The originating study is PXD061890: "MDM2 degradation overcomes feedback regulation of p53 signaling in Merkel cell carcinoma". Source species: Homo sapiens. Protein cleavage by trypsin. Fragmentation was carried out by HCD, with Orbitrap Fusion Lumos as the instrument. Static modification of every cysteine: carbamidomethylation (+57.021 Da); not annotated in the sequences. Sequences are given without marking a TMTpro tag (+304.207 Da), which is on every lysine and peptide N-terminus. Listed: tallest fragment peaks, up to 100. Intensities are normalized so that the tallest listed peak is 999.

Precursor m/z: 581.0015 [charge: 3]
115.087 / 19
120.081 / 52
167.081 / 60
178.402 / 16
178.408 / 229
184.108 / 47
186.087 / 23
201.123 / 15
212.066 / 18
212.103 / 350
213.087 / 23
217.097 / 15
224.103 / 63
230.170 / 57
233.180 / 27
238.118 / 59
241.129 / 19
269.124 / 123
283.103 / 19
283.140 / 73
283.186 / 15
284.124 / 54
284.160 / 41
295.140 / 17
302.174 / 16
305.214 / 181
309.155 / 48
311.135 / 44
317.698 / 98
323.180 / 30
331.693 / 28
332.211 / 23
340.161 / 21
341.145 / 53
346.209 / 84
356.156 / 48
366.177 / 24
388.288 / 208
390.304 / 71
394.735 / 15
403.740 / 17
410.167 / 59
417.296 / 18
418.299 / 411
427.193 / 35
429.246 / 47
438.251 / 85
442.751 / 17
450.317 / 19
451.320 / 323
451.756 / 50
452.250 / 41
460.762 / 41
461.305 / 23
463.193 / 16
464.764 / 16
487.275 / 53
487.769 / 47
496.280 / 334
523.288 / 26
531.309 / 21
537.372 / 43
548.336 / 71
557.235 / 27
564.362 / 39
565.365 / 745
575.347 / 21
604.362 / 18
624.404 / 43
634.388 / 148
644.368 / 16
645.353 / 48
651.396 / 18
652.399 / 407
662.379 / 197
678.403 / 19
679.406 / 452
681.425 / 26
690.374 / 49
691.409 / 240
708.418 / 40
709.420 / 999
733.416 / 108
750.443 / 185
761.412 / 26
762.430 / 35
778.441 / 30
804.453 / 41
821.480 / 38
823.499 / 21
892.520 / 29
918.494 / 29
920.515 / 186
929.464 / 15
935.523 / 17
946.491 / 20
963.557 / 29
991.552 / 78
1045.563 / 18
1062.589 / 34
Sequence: LFSGPNAANNK (prob. 0.99)
Precursor mass error: +0.6 ppm
Explained intensity: 68%
Bonds covered: 10 of 10
Protein match: Spermatid perinuclear RNA-binding protein (STRBP, Q96SI9)
Precursor neutral mass: 1739.983 Da
Fragment ions: Imm-F 120.08, internal PN-CO 184.11, internal NA 186.09, internal PN 212.10, internal GPN 269.12, internal PNA 283.14, y2++ 283.19, whole tag 305.21, y3-NH3++ 331.69, internal GPNA 340.16, internal SGPN 356.16, a1 390.30, b1 418.30, y1 451.32, a2 537.37, y2-NH3 548.34, b2 565.37, a3 624.40, b3-H2O 634.39, b3 652.40, y3-NH3 662.38, y3 679.41, a4 681.43, b4-H2O 691.41, b4 709.42, y4-NH3 733.42, y4 750.44, y5-NH3 804.45, y5 821.48, a6 892.52, y6-NH3 918.49, b6 920.52, y6 935.52, a7 963.56, b7 991.55, b8-NH3 1045.56, b8 1062.59